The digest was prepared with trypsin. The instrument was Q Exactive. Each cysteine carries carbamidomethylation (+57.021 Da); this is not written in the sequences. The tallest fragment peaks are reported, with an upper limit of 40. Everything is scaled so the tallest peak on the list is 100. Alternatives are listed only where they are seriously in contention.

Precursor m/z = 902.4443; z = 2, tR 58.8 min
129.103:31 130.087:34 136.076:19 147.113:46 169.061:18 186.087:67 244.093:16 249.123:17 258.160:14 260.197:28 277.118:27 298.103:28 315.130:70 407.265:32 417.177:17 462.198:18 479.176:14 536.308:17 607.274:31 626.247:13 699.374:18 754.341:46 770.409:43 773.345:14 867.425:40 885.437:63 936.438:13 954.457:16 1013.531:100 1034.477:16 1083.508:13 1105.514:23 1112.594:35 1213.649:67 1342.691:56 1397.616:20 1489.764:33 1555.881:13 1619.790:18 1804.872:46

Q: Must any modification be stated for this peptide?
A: No modification to report.

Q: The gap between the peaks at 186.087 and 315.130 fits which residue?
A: The gap is 129.043, which matches glutamate (E), residue mass 129.043.

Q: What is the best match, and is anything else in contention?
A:
1. ANEFETVKDAYEFIK, 0.99

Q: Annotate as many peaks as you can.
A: 129.103 is y1-H2O | 130.087 is y1-NH3 | 136.076 is immonium Y | 147.113 is y1 | 169.061 is b2-NH3 | 186.087 is b2 | 244.093 is internal NE | 249.123 is internal EF-CO | 260.197 is y2 | 277.118 is internal EF | 298.103 is b3-NH3 | 315.130 is b3 | 407.265 is y3 | 462.198 is b4 | 479.176 is internal DAYE | 536.308 is y4 | 699.374 is y5 | 770.409 is y6 | 773.345 is b7-H2O | 867.425 is y7-H2O | 885.437 is y7 | 1013.531 is y8 | 1034.477 is b9 | 1105.514 is b10 | 1112.594 is y9 | 1213.649 is y10 | 1342.691 is y11 | 1397.616 is b12 | 1489.764 is y12

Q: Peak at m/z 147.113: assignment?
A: The ion y1 gives the peak at m/z 147.113; it corresponds to the last residue (K), charge 1+.

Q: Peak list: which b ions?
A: b2, b3, b4, b9, b10 and b12.

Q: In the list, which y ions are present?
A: y1, y2, y3, y4, y5, y6, y7, y8, y9, y10, y11 and y12.

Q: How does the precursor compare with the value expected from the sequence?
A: Calculated m/z: 902.4436; error: +0.8 ppm.